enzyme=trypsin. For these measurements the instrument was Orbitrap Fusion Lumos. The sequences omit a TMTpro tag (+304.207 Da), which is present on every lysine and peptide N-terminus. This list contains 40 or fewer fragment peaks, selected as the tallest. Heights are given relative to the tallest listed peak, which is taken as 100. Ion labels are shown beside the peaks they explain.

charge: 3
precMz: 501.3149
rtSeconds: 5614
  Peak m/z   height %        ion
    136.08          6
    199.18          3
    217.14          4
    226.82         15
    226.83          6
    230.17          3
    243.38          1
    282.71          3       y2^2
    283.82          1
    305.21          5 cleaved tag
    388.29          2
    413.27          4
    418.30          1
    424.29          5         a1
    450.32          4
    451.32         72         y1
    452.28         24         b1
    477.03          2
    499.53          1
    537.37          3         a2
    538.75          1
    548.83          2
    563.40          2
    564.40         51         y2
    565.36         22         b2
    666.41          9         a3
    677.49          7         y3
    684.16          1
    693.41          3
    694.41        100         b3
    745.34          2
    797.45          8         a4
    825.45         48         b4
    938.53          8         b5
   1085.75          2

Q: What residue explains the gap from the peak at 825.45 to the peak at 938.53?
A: Taking the difference yields 113.08, in agreement with leucine or isoleucine (L/I), residue mass 113.08.

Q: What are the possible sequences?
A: FLEMLLK [0.98]

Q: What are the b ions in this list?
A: b1, b2, b3, b4 and b5.